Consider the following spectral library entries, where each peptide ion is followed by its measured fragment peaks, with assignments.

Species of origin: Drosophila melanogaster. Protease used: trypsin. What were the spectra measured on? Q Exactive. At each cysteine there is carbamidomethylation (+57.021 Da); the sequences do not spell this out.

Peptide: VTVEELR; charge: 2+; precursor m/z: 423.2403
68.4825	7	?
70.0658	22	?
71.0860	2	?
72.0814	87	V immonium
74.0607	7	T immonium
84.0446	6	E-H2O immonium
84.0812	31	?
86.0968	100	L/I immonium
92.0169	2	?
101.1072	2	?
102.0554	3	E immonium
110.0714	9	?
115.0865	2	?
120.0809	6	?
128.1070	13	?
129.1021	39	?
130.0862	13	?
132.0808	3	?
136.0753	4	?
147.1129	15	?
149.0229	4	?
155.1175	3	?
157.1335	10	?
159.0918	3	?
169.1335	2	?
170.0596	12	?
173.1282	43	a2
175.0276	2	?
175.1187	16	y1
177.0035	2	?
178.0536	6	?
180.0485	2	?
183.1130	9	b2-H2O
185.1280	3	?
197.1289	2	?
201.1230	21	b2
210.0250	40	?
212.0209	15	?
218.1496	2	?
225.0860	2	?
229.1186	3	int(VE)
260.1978	7	?
264.9868	3	?
282.1813	2	b3-H2O
288.2019	14	y2
325.1606	2	?
335.1925	2	?
362.1510	2	?
379.2738	2	?
402.7130	6	?
417.2440	7	y3
467.2477	3	?
472.2871	3	?
489.2743	2	?
524.7684	3	?
529.2996	4	?
546.2889	26	y4
601.3391	3	?
602.3333	4	?
645.3556	37	y5
661.3846	3	?
746.4022	11	y6
Chance of being right: 0.99

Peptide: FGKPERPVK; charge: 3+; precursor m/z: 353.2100
74.0607	3	y1^2
84.0449	3	E-H2O immonium
84.0812	35	K-NH3 immonium
86.0969	23	?
101.1076	1	K immonium
102.0552	1	E immonium
110.0715	8	?
110.0841	3	?
112.0870	1	R-NH3 immonium
113.0711	3	?
120.0809	100	F immonium
129.1023	79	y1-H2O
130.0864	12	y1-NH3
136.0756	9	?
141.1018	3	?
147.1127	12	y1
160.0426	3	?
169.0976	4	?
169.1333	1	int(PV-CO)
175.1187	5	?
177.1024	3	a2
186.1237	21	int(GK)
187.1443	3	?
197.1284	1	int(PV)
205.0971	3	b2
234.1449	2	?
237.1235	2	?
258.1499	2	?
258.6516	7	?
304.1868	3	y8^3
347.5360	2	prec-NH3^3
363.2184	35	y6^2
383.1991	4	?
418.7553	2	y7-NH3^2
419.2451	3	?
427.2663	5	y7^2
442.2604	4	?
447.2669	2	y8-NH3^2
455.7769	12	y8^2
465.2661	2	?
499.3334	1	y4
516.2964	3	?
551.3257	4	?
579.3251	5	int(PERPV)
597.3378	6	?
628.3755	3	y5
707.4172	3	y6-H2O
708.4068	6	y6-NH3
725.4301	39	y6
Chance of being right: 0.99

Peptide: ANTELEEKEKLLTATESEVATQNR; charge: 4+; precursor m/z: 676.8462
186.0878	10	b2
189.0873	3	int(ES-CO)
199.0717	7	int(ES-H2O)
213.0876	2	int(TE-H2O)
216.0984	2	int(NT)
217.0822	9	int(ES)
231.0976	6	int(TE)
234.1449	3	?
259.6385	4	y4^2
269.1254	3	b3-H2O
272.1362	4	y2-NH3
286.1513	4	y5-H2O^2
287.1352	5	b3
289.1621	8	y2
300.1201	3	?
335.6859	5	y6-H2O^2
344.6906	2	y6^2
397.2096	4	?
398.1676	6	b4-H2O
400.1929	3	y3-NH3
416.1783	7	b4
417.2223	17	y3
501.2511	3	?
511.2531	4	b5-H2O
518.2697	59	y4
529.2623	5	b5
571.2965	15	y5-H2O
572.2872	7	?
589.3065	100	y5
618.3188	2	?
641.2832	3	b6-NH3
643.3466	5	?
658.3054	3	b6
670.3668	7	y6-H2O
671.3579	4	?
688.3749	43	y6
758.4147	3	?
785.9260	3	b14^2
787.3386	2	?
799.4108	4	y7-H2O
817.4182	9	y7
827.4399	5	b15-H2O^2
836.4468	3	b15^2
886.4325	5	y8-H2O
891.9615	5	b16-H2O^2
900.9673	6	b16^2
904.4509	10	y8
926.4728	2	?
935.4778	10	b17-H2O^2
944.4850	5	b17^2
991.4922	3	?
1000.0009	8	b18-H2O^2
1009.0049	9	b18^2
1014.5898	3	?
1044.4867	4	b9
1143.6322	4	?
1230.6576	3	?
1272.6761	2	?
1285.6704	2	b11
1341.6863	2	?
1359.6940	3	?
1385.7518	2	?
1398.7523	4	b12
1488.7599	3	?
Chance of being right: 0.99